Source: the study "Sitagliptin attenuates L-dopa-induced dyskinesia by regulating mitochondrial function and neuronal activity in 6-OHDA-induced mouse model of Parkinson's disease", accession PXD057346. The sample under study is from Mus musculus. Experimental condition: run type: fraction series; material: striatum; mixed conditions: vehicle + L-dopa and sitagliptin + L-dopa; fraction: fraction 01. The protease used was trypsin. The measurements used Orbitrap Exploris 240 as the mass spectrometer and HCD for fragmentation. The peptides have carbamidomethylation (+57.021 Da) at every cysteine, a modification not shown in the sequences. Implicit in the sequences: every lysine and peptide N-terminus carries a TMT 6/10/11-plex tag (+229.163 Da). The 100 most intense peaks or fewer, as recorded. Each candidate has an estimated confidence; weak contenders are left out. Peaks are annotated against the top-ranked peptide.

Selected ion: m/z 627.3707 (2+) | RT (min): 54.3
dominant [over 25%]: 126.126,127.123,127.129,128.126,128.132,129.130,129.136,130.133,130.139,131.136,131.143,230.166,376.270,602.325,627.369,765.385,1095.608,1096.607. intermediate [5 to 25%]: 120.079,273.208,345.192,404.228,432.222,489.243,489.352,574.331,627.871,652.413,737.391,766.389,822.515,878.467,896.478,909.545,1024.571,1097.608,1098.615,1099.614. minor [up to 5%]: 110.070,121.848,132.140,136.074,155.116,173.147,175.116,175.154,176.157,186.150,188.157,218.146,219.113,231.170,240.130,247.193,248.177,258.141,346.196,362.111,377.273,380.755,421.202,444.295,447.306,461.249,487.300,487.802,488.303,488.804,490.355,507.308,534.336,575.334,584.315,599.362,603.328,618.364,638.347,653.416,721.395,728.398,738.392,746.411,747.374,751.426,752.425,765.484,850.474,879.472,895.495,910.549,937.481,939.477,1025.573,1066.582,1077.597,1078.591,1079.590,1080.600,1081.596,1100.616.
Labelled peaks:
y1: 376.270
y2: 489.352
y3: 652.413
y5: 822.515
y6: 909.545
b1: 345.192
b2: 432.222
b3: 489.243
b4: 602.325
b5: 765.385
b6: 878.467
b4-H2O: 584.315
b5-H2O: 747.374
a2: 404.228
a3: 461.249
a4: 574.331
a5: 737.391
a6: 850.474
parent-H2O^2: 618.364
parent^2: 627.369
int SGL-H2O: 240.130
int SGL: 258.141
int SGLY: 421.202
immonium Y: 136.074
cleaved tag: 230.166
reporter ion: 126.126
reporter ion: 127.123
reporter ion: 127.129
reporter ion: 128.126
reporter ion: 128.132
reporter ion: 129.130
reporter ion: 129.136
reporter ion: 130.133
reporter ion: 130.139
reporter ion: 131.136
reporter ion: 131.143
reporter ion M+1: 132.140
cleaved tag M+1: 231.170
b1 M+1: 346.196
y1 M+1: 377.273
y2 M+1: 490.355
a4 M+1: 575.334
b4 M+1: 603.328
parent^2 M+1: 627.871
y3 M+1: 653.416
a5 M+1: 738.392
b5 M+1: 766.389
b6 M+1: 879.472
y6 M+1: 910.549
Match: DSGLYLK - very high
Theoretical neutral mass: 1252.7433 Da | Precursor error: -13.1 ppm | Matched intensity: 81% | Backbone bonds with an ion: 6 of 6 | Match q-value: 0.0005 | Protein match: Protein VAC14 homolog (Vac14, Q80WQ2) | Protein's organism: Mus musculus | Stretches of unproven order: none